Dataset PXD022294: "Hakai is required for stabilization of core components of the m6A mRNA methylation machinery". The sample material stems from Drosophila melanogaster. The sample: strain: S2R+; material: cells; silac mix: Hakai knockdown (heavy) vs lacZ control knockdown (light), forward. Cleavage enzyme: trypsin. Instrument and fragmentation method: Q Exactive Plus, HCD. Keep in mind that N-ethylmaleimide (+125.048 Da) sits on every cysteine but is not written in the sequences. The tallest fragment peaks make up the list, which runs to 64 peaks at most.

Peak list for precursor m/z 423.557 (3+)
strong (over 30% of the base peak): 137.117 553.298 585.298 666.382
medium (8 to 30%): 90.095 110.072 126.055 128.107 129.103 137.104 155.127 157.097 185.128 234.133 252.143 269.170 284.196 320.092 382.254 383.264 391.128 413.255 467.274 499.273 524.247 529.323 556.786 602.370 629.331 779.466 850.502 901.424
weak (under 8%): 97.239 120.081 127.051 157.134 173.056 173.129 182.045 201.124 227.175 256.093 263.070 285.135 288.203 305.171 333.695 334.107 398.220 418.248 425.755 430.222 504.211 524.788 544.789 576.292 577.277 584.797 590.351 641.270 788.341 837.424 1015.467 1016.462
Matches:
  VGDM[Oxidation]ALHFLNK[Label:13C(6)15N(2)]	very high, 99%
Modifications: oxidation on M4 and a heavy SILAC label on K11 | Molecular formula: C50[13C]6H89N13[15N]2O16S | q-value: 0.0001 | Protein's organism: Drosophila melanogaster | Precursor neutral mass: 1267.649 Da
Peak identities: imm H 110.072, imm F 120.081, a_2 129.103, y_1-H2O 137.117, y_1 155.127, b_2 157.097, internal-AL-CO 157.134, internal-GD 173.056, internal-AL 185.128, y_2-NH3 252.143, internal-DM[Oxidation] 263.070, y_2 269.170, internal-HF 285.135, internal-GDM[Oxidation] 320.092, y_5²⁺ 333.695, internal-DM[Oxidation]A 334.107, y_3 382.254, internal-GDM[Oxidation]A 391.128, internal-LHF 398.220, y_7²⁺ 425.755, y_8-CH4SO²⁺ 467.274, y_8²⁺ 499.273, y_9-CH4SO²⁺ 524.788, y_4 529.323, y_10-CH4SO²⁺ 553.298, y_9²⁺ 556.786, y_10-H2O²⁺ 576.292, y_10²⁺ 585.298, y_5 666.382, y_6 779.466, y_7 850.502